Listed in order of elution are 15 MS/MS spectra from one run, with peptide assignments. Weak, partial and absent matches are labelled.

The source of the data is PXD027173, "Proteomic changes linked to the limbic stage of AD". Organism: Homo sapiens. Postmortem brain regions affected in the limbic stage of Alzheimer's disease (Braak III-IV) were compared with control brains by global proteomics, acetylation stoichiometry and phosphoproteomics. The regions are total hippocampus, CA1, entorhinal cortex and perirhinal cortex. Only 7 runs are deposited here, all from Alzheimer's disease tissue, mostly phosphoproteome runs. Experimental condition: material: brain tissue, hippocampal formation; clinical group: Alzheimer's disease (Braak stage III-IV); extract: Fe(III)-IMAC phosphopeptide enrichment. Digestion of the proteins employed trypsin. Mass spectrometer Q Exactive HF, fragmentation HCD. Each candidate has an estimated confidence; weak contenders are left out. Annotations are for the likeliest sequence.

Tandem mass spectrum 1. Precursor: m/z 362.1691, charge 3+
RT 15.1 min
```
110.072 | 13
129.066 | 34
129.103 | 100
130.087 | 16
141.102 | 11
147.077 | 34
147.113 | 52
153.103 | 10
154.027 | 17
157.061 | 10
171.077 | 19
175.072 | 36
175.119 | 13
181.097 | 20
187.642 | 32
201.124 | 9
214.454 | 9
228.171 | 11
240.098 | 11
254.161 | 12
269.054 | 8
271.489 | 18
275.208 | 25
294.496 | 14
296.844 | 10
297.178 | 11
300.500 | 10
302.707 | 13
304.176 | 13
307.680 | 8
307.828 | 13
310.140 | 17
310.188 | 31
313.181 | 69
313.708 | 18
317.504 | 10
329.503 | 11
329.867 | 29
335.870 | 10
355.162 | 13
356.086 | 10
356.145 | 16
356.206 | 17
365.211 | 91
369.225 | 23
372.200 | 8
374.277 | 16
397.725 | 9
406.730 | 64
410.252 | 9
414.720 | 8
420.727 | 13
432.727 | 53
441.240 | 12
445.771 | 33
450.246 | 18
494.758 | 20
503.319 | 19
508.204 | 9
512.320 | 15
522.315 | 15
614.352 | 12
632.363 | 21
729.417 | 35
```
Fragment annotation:
mz,ion
147.113,y1 +K
275.208,y2 +K
374.277,y3 +V
187.642,y3^2
503.319,y4 +E
632.363,y5 +E
729.417,y6 +P
365.211,y6^2
175.072,b2 +SS
356.086,b3 +T(ph)
129.103,y1-H2O
130.087,y1-NH3
614.352,y5-H2O
307.680,y5-H2O^2
356.206,y6-H2O^2
406.730,y7-H3PO4^2
450.246,y8-H3PO4^2
157.061,b2-H2O
355.162,b4-H3PO4
147.077,a2
356.145,PEE internal
Shortlist:
#1 SST(ph)PEEVKK (95%)

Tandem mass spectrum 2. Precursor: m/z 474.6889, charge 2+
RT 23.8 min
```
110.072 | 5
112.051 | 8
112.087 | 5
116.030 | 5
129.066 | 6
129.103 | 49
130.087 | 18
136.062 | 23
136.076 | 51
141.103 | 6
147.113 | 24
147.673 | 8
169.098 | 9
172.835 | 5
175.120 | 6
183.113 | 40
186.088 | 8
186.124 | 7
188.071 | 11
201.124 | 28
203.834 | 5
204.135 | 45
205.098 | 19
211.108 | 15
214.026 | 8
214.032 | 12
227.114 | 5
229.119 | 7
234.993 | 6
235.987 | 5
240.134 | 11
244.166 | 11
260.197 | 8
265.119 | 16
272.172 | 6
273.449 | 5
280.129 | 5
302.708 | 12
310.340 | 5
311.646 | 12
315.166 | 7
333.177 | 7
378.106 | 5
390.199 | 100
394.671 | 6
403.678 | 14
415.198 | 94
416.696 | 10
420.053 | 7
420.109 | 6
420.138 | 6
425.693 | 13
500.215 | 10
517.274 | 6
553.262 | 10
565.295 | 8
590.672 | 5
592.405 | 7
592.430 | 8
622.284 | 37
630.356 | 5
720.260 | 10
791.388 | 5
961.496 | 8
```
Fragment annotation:
mz,ion
147.113,y1 +K
204.135,y2 +G
333.177,y3 +E
390.199,y4 +G
553.262,y5 +Y
720.260,y6 +S(ph)
229.119,b2 +EV
129.103,y1-H2O
130.087,y1-NH3
186.124,y2-H2O
315.166,y3-H2O
622.284,y6-H3PO4
311.646,y6-H3PO4^2
211.108,b2-H2O
378.106,b3-H2O
201.124,a2
136.076,immonium Y
Shortlist:
#1 EVS(ph)YGEGK (99%)

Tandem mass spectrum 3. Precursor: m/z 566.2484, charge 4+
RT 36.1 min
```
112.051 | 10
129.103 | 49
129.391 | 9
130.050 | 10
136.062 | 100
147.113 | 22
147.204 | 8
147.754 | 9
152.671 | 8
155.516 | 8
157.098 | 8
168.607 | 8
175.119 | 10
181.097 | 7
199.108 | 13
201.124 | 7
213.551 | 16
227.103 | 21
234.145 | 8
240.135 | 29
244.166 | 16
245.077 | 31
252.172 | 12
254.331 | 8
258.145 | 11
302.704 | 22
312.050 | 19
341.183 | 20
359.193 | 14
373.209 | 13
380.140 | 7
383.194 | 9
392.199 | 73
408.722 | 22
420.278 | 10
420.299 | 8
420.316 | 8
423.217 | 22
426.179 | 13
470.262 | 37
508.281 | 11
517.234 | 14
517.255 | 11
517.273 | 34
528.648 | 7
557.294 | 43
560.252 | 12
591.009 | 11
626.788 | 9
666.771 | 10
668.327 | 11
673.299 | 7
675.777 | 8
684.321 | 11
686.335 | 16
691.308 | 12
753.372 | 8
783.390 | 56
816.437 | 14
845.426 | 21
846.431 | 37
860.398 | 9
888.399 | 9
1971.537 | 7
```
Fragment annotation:
mz,ion
147.113,y1 +K
373.209,y3 +PE
470.262,y4 +P
557.294,y5 +S
686.335,y6 +E
783.390,y7 +P
392.199,y7^2
258.145,b2 +EK
359.193,b3 +T
675.777,b11^2
129.103,y1-H2O
668.327,y6-H2O
383.194,y7-H2O^2
240.135,b2-H2O
341.183,b3-H2O
626.788,b11-H3PO4^2
666.771,b11-H2O^2
691.308,b12-H3PO4^2
Shortlist:
#1 EKTPS(ph)PKEEDEEPESPPEK (95%)

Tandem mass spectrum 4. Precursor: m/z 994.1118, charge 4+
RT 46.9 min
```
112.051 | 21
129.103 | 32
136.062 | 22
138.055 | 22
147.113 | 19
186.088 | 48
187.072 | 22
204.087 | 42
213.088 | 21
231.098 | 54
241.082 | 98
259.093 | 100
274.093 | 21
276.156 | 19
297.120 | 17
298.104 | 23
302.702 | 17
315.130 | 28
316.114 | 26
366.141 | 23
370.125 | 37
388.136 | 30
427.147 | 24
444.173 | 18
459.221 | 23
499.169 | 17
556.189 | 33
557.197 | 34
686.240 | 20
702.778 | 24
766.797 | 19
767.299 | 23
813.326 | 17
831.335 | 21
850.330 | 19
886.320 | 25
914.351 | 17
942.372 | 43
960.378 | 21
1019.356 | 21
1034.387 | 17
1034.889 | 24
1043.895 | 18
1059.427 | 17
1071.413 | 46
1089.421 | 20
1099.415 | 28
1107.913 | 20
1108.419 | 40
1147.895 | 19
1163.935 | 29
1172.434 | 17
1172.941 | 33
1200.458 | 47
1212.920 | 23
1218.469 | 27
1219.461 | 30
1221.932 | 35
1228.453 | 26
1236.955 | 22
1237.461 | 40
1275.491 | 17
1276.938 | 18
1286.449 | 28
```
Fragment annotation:
mz,ion
147.113,y1 +K
276.156,y2 +E
557.197,y5 +GGS(ph)
686.240,y6 +E
886.320,y8 +AE
259.093,b2 +EE
388.136,b3 +E
831.335,b7
960.378,b8 +E
1089.421,b9 +E
1218.469,b10 +E
1275.491,b11 +G
766.797,b13^2 +QE
129.103,y1-H2O
459.221,y5-H3PO4
914.351,y17-H3PO4^2
1019.356,y18-NH3^2
1107.913,y20-H3PO4^2
1147.895,y20-H2O^2
1172.434,y21-H3PO4^2
1212.920,y21-NH3^2
1236.955,y22-H3PO4^2
1276.938,y22-H2O^2
241.082,b2-H2O
370.125,b3-H2O
427.147,b4-H2O
556.189,b5-H2O
813.326,b7-H2O
942.372,b8-H2O
1071.413,b9-H2O
1200.458,b10-H2O
231.098,a2
186.088,GQ internal
187.072,EG internal
297.120,EGQ-H2O internal
298.104,EEG-H2O internal
315.130,EGQ internal
316.114,EEG internal
444.173,EEGQ internal
767.299,b13^2 13C
1108.419,y20-H3PO4^2 13C
1172.941,y21-H3PO4^2 13C
1237.461,y22-H3PO4^2 13C
Shortlist:
#1 EEEGEKEEEEGQEEEEEEDEGAKS(ph)DQAEEGGS(ph)EK (90%)

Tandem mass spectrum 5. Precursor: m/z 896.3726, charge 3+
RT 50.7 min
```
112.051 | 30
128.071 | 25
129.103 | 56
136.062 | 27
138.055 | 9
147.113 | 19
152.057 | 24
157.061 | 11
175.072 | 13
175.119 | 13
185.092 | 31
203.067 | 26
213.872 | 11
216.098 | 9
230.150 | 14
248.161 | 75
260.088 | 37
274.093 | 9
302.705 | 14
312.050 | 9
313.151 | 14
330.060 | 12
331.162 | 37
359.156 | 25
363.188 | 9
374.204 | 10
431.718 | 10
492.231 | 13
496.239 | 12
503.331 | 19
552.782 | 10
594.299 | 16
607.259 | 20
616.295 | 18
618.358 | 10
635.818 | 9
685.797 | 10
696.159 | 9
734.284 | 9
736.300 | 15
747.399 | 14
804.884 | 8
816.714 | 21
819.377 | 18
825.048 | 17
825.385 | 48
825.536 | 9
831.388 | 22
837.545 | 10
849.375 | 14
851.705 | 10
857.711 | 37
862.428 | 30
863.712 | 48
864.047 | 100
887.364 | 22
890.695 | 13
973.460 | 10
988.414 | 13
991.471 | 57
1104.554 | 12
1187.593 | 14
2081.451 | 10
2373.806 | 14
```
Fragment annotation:
mz,ion
175.119,y1 +R
503.331,y4 +TKV
618.358,y5 +D
747.399,y6 +E
374.204,y6^2
862.428,y7 +D
431.718,y7^2
991.471,y8 +E
496.239,y8^2
1104.554,y9 +I
552.782,y9^2
203.067,b2 +SD
260.088,b3 +G
359.156,b4 +V
616.295,b6 +KE
973.460,y8-H2O
1187.593,y10-H3PO4
594.299,y10-H3PO4^2
175.072,a2
331.162,a4
863.712,prec-H3PO4^3
890.695,prec-NH3^3
864.047,prec-H3PO4^3 13C
Shortlist:
#1 SDGVKESSES(ph)TNTT(ph)IEDEDTKVR (30%)
#2 SDGVKES(ph)SESTNTT(ph)IEDEDTKVR (15%)
#3 SDGVKESS(ph)ESTNTT(ph)IEDEDTKVR (15%)
#4 SDGVKESSEST(ph)NTT(ph)IEDEDTKVR (15%)

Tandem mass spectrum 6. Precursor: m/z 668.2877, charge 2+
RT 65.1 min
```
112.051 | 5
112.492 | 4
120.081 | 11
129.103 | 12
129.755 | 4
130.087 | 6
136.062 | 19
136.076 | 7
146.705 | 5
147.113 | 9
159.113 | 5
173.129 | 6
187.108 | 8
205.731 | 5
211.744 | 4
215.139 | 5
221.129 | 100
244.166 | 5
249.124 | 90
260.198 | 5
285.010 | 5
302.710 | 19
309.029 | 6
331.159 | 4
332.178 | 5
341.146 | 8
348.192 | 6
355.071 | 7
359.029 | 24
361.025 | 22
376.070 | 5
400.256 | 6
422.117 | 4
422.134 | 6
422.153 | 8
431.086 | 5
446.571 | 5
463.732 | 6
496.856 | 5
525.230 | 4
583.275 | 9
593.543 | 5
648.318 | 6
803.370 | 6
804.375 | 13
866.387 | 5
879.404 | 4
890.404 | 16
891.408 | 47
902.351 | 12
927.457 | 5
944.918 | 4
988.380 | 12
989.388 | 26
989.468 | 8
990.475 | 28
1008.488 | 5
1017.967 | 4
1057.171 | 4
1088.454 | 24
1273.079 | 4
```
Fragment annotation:
mz,ion
147.113,y1 +K
260.198,y2 +I
988.380,y9
249.124,b2 +TF
348.192,b3 +V
129.103,y1-H2O
130.087,y1-NH3
400.256,y4-H3PO4
803.370,y8-H3PO4
890.404,y9-H3PO4
989.468,y10-H3PO4
221.129,a2
120.081,immonium F
Shortlist:
#1 TFVSGAC(cam)DAS(ph)IK (95%)

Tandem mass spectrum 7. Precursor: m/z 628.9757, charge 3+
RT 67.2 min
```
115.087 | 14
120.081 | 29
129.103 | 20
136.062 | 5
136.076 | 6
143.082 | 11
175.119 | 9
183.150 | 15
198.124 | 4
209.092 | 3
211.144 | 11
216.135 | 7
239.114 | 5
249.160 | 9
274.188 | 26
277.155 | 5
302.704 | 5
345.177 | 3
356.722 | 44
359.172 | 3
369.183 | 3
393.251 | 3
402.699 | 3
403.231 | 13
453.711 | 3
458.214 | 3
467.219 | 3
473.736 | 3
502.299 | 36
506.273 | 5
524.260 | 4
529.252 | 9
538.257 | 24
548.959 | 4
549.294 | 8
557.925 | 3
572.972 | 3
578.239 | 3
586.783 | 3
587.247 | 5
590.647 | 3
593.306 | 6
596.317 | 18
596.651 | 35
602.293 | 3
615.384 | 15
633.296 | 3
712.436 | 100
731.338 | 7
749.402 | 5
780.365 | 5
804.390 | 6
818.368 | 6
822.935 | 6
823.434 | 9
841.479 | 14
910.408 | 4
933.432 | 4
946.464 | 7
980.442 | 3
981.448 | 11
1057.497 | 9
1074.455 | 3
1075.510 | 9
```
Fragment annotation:
mz,ion
175.119,y1 +R
274.188,y2 +V
403.231,y3 +E
502.299,y4 +V
615.384,y5 +I
712.436,y6 +P
356.722,y6^2
841.479,y7 +E
143.082,b2 +AA
587.247,b10^2
749.402,y13-H3PO4^2
822.935,y14-H3PO4^2
359.172,b4-H3PO4
602.293,b6-H3PO4
731.338,b7-H3PO4
818.368,b8-H3PO4
946.464,b9-H3PO4
473.736,b9-H3PO4^2
1075.510,b10-H3PO4
538.257,b10-H3PO4^2
578.239,b10-H2O^2
586.783,b11-H3PO4^2
115.087,a2
596.317,prec-H3PO4^3
183.150,PI-CO internal
198.124,SK-H2O internal
211.144,PI internal
216.135,SK internal
345.177,ESK internal
120.081,immonium F
596.651,prec-H3PO4^3 13C
823.434,y14-H3PO4^2 13C
Shortlist:
#1 AAFS(ph)KDESKEPIVEVR (90%)
#2 AAFSKDES(ph)KEPIVEVR (5%)

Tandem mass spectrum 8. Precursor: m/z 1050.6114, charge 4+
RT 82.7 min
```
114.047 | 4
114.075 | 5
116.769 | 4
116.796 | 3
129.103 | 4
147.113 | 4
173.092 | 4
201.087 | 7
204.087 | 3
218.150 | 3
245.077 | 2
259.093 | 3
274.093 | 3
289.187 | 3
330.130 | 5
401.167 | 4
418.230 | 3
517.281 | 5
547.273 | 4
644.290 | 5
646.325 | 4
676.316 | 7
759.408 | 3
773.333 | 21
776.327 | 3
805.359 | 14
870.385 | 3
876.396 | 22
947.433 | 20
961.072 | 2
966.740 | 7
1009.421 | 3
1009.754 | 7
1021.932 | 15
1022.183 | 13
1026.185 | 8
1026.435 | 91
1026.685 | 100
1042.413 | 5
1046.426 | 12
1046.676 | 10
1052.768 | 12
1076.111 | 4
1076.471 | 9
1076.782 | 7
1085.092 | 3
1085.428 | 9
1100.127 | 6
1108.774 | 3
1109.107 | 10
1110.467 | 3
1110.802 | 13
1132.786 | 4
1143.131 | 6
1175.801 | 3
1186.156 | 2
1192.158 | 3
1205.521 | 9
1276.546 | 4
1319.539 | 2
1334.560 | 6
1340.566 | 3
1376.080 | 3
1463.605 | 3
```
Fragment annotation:
mz,ion
147.113,y1 +K
517.281,y5
646.325,y6 +E
759.408,y7 +I
129.103,y1-H2O
Shortlist:
#1 KEDSDEEEDDDS(ph)EEDEEDDEDEDEDEDEIEPAAMK (30%)
#2 KEDS(ph)DEEEDDDSEEDEEDDEDEDEDEDEIEPAAMK (25%)

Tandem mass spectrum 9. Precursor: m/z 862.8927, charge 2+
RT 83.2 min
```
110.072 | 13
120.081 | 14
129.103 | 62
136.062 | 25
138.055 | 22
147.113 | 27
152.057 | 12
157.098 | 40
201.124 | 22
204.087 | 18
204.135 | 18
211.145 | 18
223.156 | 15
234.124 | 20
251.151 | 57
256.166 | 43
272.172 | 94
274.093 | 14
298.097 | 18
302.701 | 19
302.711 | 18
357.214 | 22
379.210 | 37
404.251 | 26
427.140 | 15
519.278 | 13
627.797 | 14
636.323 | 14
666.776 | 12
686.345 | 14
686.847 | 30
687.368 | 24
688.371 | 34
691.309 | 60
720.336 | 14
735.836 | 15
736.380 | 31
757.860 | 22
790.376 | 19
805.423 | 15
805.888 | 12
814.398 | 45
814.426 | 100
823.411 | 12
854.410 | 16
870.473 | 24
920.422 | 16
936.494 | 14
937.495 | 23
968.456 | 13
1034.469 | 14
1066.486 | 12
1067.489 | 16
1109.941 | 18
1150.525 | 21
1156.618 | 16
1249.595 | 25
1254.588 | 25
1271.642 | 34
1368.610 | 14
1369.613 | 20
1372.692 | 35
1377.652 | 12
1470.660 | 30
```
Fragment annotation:
mz,ion
147.113,y1 +K
204.135,y2 +G
691.309,y6
790.376,y7 +V
1066.486,y9 +FE
251.151,b2 +LH
379.210,b3 +Q
1034.469,b8
129.103,y1-H2O
936.494,b8-H3PO4
223.156,a2
110.072,immonium H
120.081,immonium F
1067.489,y9 13C
Shortlist:
#1 LHQVT(ph)FEVPTC(cam)EGK (99%)

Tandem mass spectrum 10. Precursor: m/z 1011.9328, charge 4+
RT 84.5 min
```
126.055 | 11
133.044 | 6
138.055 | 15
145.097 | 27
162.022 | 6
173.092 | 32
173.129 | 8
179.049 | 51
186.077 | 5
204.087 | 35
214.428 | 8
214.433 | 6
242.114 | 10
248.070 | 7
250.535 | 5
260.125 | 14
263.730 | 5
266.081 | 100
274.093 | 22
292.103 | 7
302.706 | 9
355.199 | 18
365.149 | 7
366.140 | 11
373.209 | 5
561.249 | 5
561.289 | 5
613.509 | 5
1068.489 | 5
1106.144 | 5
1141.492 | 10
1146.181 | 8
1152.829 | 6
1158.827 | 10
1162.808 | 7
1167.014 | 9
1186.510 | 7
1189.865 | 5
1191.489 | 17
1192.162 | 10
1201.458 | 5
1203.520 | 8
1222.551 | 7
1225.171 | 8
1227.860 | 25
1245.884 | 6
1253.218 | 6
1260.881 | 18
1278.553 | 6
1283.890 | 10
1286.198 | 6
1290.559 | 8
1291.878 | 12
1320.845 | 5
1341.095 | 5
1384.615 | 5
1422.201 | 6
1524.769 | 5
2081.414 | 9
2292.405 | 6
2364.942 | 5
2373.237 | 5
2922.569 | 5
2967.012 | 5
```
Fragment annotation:
mz,ion
179.049,y1 +C(cam)
266.081,y2 +S
365.149,y3 +V
173.092,b2 +TA
260.125,b3 +S
373.209,b4 +L
561.289,b6 +TS
248.070,y2-H2O
1186.510,y10-H2O
242.114,b3-H2O
355.199,b4-H2O
145.097,a2
133.044,immonium C(cam)
Shortlist:
#1 TASLTSASS(ph)VDGSRPQAC(cam)THSESSEGLGQVNHTMEVSC(cam) (10%)
#2 TASLTSAS(ph)SVDGSRPQAC(cam)THSESSEGLGQVNHTMEVSC(cam) (10%)
#3 TASLTSASSVDGSRPQAC(cam)THS(ph)ESSEGLGQVNHTMEVSC(cam) (5%)
#4 TASLTSASSVDGSRPQAC(cam)THSESS(ph)EGLGQVNHTMEVSC(cam) (5%)

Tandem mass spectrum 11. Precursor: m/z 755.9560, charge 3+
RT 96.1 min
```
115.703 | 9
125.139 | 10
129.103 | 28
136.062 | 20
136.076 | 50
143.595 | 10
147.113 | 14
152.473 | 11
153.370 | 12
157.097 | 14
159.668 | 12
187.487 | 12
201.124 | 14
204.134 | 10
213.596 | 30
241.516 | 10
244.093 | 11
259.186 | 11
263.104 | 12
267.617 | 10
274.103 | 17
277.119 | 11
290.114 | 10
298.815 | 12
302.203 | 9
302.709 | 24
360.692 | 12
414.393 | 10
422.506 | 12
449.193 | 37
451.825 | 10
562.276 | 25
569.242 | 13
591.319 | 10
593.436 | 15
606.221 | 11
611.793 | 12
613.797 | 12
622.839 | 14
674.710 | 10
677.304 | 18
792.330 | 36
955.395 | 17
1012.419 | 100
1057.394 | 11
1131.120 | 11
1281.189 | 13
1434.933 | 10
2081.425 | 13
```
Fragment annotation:
mz,ion
449.193,y4
562.276,y5 +I
677.304,y6 +D
792.330,y7 +D
955.395,y8 +Y
1012.419,y9 +G
1057.394,b9-H3PO4
136.076,immonium Y
Shortlist:
#1 EDEEES(ph)LNEVGYDDIGGC(cam)R (90%)

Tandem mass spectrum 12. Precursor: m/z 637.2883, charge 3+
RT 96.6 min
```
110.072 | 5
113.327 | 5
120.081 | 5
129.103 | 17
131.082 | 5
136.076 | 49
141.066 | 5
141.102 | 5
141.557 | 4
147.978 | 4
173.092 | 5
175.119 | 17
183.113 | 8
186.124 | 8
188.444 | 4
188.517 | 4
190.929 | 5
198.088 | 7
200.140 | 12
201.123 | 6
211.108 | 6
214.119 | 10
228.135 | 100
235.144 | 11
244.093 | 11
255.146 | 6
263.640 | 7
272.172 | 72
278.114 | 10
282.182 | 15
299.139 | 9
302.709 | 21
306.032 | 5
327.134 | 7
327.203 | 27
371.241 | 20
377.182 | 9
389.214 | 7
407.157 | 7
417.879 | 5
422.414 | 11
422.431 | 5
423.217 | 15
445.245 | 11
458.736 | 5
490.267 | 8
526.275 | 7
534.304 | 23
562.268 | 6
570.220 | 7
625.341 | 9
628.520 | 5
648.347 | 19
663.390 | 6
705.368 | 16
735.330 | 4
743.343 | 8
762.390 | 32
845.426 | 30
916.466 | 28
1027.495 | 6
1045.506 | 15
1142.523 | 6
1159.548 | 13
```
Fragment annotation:
mz,ion
175.119,y1 +R
272.172,y2 +P
371.241,y3 +V
186.124,y3^2
534.304,y4 +Y
648.347,y5 +N
705.368,y6 +G
762.390,y7 +G
228.135,b2 +IN
327.203,b3 +V
490.267,b4 +Y
255.146,y2-NH3
845.426,y8-H3PO4
423.217,y8-H3PO4^2
916.466,y9-H3PO4
458.736,y9-H3PO4^2
1045.506,y10-H3PO4
1159.548,y11-H3PO4
743.343,y13-H3PO4^2
211.108,b2-NH3
200.140,a2
214.119,NV internal
244.093,NE internal
278.114,YN internal
299.139,YY-CO internal
327.134,YY internal
377.182,NVY internal
407.157,YNE internal
570.220,YYNE internal
136.076,immonium Y
Shortlist:
#1 INVYYNEAT(ph)GGNYVPR (99%)

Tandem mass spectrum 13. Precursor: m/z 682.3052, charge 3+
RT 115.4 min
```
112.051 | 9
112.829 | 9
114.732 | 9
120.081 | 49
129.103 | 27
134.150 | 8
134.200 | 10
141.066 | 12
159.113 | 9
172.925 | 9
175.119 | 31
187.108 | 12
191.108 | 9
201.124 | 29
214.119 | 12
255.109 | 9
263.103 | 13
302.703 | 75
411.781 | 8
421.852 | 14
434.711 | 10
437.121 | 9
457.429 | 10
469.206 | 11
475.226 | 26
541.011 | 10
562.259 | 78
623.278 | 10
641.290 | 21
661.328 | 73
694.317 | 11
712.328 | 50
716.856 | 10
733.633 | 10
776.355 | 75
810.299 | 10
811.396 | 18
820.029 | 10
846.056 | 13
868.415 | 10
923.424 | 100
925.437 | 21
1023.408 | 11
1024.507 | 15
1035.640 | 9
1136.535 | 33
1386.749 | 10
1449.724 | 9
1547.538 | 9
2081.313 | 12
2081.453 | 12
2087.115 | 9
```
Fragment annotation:
mz,ion
175.119,y1 +R
475.226,y4 +NAD
562.259,y5 +S
661.328,y6 +V
776.355,y7 +D
923.424,y8 +F
1136.535,y11 +GGV
810.299,b9
1023.408,b12 +VGG
141.066,b2-H3PO4
255.109,b4-H3PO4
469.206,b6-H3PO4
641.290,b8-H3PO4
712.328,b9-H3PO4
811.396,b10-H3PO4
868.415,b11-H3PO4
925.437,b12-H3PO4
1024.507,b13-H3PO4
159.113,VS-CO internal
187.108,VS internal
214.119,GGV internal
263.103,FD internal
120.081,immonium F
Shortlist:
#1 GT(ph)GGVDTAAVGGVFDVSNADR (90%)
#2 GTGGVDT(ph)AAVGGVFDVSNADR (10%)

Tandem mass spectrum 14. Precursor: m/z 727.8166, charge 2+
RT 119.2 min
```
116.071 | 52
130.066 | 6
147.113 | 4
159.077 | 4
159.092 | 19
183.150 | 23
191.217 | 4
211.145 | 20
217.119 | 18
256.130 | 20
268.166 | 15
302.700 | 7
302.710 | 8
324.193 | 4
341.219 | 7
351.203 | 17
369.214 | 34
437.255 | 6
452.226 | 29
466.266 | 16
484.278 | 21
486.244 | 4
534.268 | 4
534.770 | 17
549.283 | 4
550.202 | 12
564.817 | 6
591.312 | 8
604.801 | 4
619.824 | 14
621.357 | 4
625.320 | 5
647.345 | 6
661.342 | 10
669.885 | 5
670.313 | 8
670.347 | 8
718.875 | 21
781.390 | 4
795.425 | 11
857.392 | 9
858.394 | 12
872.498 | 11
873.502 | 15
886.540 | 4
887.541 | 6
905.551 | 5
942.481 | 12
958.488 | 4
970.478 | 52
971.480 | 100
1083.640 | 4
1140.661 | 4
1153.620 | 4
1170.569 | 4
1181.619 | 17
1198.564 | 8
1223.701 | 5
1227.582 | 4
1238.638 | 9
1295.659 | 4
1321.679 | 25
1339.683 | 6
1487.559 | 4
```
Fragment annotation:
mz,ion
147.113,y1 +K
625.320,y5
795.425,y7 +GL
958.488,y8 +Y
1170.569,y10-H3PO4
159.092,immonium W
Shortlist:
#1 WT(ph)EYGLTFTEK (90%)

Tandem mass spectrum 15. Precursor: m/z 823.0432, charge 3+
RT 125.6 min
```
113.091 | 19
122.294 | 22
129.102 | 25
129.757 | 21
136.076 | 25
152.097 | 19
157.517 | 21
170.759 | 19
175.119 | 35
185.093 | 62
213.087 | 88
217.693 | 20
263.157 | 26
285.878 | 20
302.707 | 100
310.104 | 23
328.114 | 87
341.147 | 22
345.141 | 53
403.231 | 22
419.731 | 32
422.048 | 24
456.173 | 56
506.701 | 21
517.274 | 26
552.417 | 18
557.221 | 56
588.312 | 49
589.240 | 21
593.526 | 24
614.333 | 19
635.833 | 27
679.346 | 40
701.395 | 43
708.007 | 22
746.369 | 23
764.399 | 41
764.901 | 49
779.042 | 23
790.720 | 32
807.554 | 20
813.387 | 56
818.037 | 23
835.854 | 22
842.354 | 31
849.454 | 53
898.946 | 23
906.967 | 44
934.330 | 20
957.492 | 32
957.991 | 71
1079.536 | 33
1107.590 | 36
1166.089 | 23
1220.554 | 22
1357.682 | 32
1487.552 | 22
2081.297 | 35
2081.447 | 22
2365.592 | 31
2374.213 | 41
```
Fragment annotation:
mz,ion
175.119,y1 +R
403.231,y3 +VE
517.274,y4 +N
588.312,y5 +A
701.395,y6 +I
419.731,y7^2 +H
813.387,y14^2
213.087,b2 +DP
328.114,b3 +D
456.173,b4 +Q
557.221,b5 +T
842.354,b8 +DGL
1107.590,y10-H3PO4
635.833,y11-H3PO4^2
1357.682,y12-H3PO4
679.346,y12-H3PO4^2
764.399,y14-H3PO4^2
849.454,y16-H3PO4^2
906.967,y17-H3PO4^2
957.492,y18-H3PO4^2
310.104,b3-H2O
185.093,a2
341.147,PDQ internal
345.141,DQT internal
136.076,immonium Y
764.901,y14-H3PO4^2 13C
957.991,y18-H3PO4^2 13C
Shortlist:
#1 DPDQTDGLGLSYLS(ph)SHIANVER (75%)
#2 DPDQTDGLGLSYLSS(ph)HIANVER (25%)